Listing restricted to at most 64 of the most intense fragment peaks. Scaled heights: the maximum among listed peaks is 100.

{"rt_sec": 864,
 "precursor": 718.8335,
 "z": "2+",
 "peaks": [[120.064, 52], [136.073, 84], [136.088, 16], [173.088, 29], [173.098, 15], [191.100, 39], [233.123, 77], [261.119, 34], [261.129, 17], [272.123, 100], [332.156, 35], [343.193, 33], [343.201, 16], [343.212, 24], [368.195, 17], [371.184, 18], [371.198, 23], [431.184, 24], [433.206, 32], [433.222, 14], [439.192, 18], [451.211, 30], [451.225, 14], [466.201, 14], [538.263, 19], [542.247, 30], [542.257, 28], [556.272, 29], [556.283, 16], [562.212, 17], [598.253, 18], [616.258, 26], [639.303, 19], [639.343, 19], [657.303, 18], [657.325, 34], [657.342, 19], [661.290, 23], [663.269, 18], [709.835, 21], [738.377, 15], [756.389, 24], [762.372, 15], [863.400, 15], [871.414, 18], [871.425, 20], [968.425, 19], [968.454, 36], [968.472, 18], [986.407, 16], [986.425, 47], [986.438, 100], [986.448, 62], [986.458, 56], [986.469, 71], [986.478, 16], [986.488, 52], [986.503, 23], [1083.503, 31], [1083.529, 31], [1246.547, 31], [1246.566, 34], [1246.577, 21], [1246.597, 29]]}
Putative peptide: VGDVGQTVDDPYAT 99%
Monoisotopic mass: 1435.6467 Da | Cleavages seen: 10 of 13 | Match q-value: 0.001 | Protein: Cofilin-1 (CFL1, P23528) | Residues: 57-70 | Taxon: Homo sapiens | Observed mass: 1435.652 Da
Assigned peaks: {"986.438": "b10", "272.123": "b3", "136.073": "imm. Y", "120.064": "y1", "191.100": "y2", "332.156": "internal PYA", "657.325": "b7", "1246.566": "b12", "433.206": "y4-H2O", "1083.503": "b11", "173.088": "y2-H2O", "556.272": "b6", "431.184": "internal TVDD", "756.389": "b8", "371.198": "b4", "709.835": "prec-H2O 2+", "538.263": "b6-H2O", "968.425": "b10-H2O", "639.303": "b7-H2O", "663.269": "y6-H2O", "871.414": "b9", "343.201": "a4", "863.400": "y8-H2O", "738.377": "b8-H2O", "451.225": "y4"}

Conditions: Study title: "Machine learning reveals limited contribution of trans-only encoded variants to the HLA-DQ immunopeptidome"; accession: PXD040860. The specimen is from Homo sapiens. Sample details: run type: fraction series; strain: IHW09060; material: HLA-homozygous B lymphoblastoid cells; medium: RPMI with 15% fetal bovine serum and sodium pyruvate; extract: HLA-DQ-bound peptides (SPVL3 antibody affinity eluate); fraction: RP-HPLC fraction 19. A protease was not used on the sample before the peptides were measured. Source instrument: TripleTOF 5600.